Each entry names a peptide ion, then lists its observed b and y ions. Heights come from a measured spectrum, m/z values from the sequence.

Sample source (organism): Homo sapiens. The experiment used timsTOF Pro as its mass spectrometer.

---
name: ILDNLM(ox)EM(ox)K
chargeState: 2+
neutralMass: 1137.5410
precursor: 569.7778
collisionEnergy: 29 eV
peak_list:
  294.15: 31  # y2
  342.20: 53  # b3
  423.19: 51  # y3
  456.25: 100  # b4
  569.33: 60  # b5
  570.23: 66  # y4
  683.31: 45  # y5
  716.36: 34  # b6
  797.35: 26  # y6
  912.38: 87  # y7
  1025.46: 78  # y8

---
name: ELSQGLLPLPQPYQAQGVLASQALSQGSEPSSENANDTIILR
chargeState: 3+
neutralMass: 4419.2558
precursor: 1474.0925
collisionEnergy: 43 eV
peak_list:
  401.29: 100  # y3
  514.37: 58  # y4
  628.33: 68  # b6
  730.45: 22  # y6
  741.41: 30  # b7
  844.49: 20  # y7
  915.53: 46  # y8
  951.55: 58  # b9
  1051.52: 28  # y20^2+
  1194.59: 36  # y23^2+

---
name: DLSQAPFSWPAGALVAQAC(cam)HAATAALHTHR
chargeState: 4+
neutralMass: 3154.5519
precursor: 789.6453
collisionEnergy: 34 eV
peak_list:
  316.15: 49  # b3
  444.21: 30  # b4
  515.25: 100  # b5
  550.28: 35  # y4
  612.30: 55  # b6
  663.37: 41  # y5
  708.85: 32  # y13^2+
  734.41: 28  # y6
  759.37: 41  # b7
  772.88: 88  # y14^2+
  805.44: 41  # y7
  808.40: 45  # y15^2+
  846.40: 60  # b8
  857.93: 70  # y16^2+
  914.47: 81  # y17^2+
  949.99: 38  # y18^2+
  977.53: 79  # y9
  978.50: 77  # y19^2+
  1014.02: 57  # y20^2+
  1032.48: 35  # b9
  1048.56: 75  # y10
  1062.55: 76  # y21^2+
  1125.54: 13  # b22^2+
  1155.59: 56  # y22^2+
  1321.16: 59  # y25^2+

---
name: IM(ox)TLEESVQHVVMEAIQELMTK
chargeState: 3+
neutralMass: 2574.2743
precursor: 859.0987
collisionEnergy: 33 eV
peak_list:
  492.29: 16  # y4
  592.78: 85  # b10^2+
  642.32: 100  # b11^2+
  691.85: 54  # b12^2+
  733.34: 18  # b6
  757.37: 60  # b13^2+
  821.89: 39  # b14^2+
  878.46: 56  # y15^2+
  1051.02: 77  # y18^2+
  1062.55: 41  # y9
  1099.05: 7  # b19^2+
  1158.08: 55  # y20^2+
  1193.59: 85  # y10